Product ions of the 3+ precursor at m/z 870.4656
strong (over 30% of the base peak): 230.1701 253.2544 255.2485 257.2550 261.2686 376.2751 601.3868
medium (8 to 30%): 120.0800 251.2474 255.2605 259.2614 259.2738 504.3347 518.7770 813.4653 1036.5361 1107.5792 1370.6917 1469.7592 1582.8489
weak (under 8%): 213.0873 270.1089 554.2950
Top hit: [TMT6plex]-YRDAAVMAFGSVLEGPDPQK[TMT6plex]
Reliability: 90%
Also possible: none
PTMs: a TMT 6/10/11-plex tag on the N-terminus and a TMT 6/10/11-plex tag on K20
Molecular formula: C111[13C]8H187N27[15N]2O34S
Precursor mass error: +0.9 ppm
Bonds covered: 6 of 19
Species: Mytilus galloprovincialis
Neutral mass: 2608.375 Da
Explained peaks:
  601.3868 y3
  230.1701 tag ion
  376.2751 y1
  1107.5792 b8
  120.0800 imm(F)
  504.3347 y2
  518.7770 b7++
  813.4653 y5
  1036.5361 b7
  554.2950 b8++
  270.1089 int GPD

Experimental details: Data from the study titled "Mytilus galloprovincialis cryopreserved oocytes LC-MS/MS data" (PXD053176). The sample analysed here came from Mytilus galloprovincialis. Conditions of this sample: material: oocytes; multiplexed conditions: seawater control, DMSO 1.5 M, ethylene glycol 1.5 M, each cryoprotectant with flash freezing or monitored slow freezing; fraction: 5. enzyme=trypsin. Spectra from LTQ Orbitrap Elite.